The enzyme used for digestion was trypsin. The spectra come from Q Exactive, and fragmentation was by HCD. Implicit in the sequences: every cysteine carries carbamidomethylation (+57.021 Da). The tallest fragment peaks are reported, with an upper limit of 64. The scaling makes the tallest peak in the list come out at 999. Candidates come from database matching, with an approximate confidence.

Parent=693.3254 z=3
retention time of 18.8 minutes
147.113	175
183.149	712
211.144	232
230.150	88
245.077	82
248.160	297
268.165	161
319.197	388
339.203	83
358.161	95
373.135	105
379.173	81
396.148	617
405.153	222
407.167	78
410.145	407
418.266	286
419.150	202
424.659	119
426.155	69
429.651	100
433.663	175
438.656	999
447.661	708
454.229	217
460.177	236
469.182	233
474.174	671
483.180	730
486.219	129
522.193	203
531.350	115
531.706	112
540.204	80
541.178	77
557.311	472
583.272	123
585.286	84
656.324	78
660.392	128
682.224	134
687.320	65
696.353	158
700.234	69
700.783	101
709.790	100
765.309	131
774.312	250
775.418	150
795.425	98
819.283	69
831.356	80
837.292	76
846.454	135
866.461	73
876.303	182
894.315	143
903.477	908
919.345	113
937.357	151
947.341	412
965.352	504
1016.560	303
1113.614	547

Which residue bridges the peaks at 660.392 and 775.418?
The gap comes to 115.026. The residue that fits is aspartate (D), residue mass 115.027.

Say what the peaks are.
147.11 (y1+ +K) | 248.16 (y2+ +T) | 319.20 (y3+ +A) | 418.27 (y4+ +V) | 531.35 (y5+ +I) | 660.39 (y6+ +E) | 775.42 (y7+ +D) | 846.45 (y8+ +A) | 903.48 (y9+ +G) | 1016.56 (y10+ +L) | 1113.61 (y11+ +P) | 557.31 (y11++) | 540.20 (b5+) | 700.23 (b6+ +C) | 837.29 (b7+ +H) | 419.15 (b7++) | 894.32 (b8+ +G) | 447.66 (b8++) | 965.35 (b9+ +A) | 483.18 (b9++) | 531.71 (b10++ +P) | 709.79 (b14++) | 774.31 (b15++ +E) | 230.15 (y2-H2O+) | 407.17 (b4-H2O+) | 522.19 (b5-H2O+) | 682.22 (b6-H2O+) | 819.28 (b7-H2O+) | 410.15 (b7-H2O++) | 876.30 (b8-H2O+) | 438.66 (b8-H2O++) | 947.34 (b9-H2O+) | 474.17 (b9-H2O++) | 700.78 (b14-H2O++) | 765.31 (b15-H2O++) | 937.36 (a9+) | 687.32 (precursor-H2O+++) | 183.15 (int(PL-CO)) | 211.14 (int(PL)) | 245.08 (int(DE)) | 268.17 (int(PLG)) | 339.20 (int(GAPL)) | 358.16 (int(DEI)) | 373.14 (int(GADE)) | 426.16 (int(CHGA)) | 454.23 (int(PLGAD)) | 583.27 (int(PLGADE))

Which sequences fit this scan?
EGTHDCHGAPLGADEIVATK (prob. 99%)

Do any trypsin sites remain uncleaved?
It has none.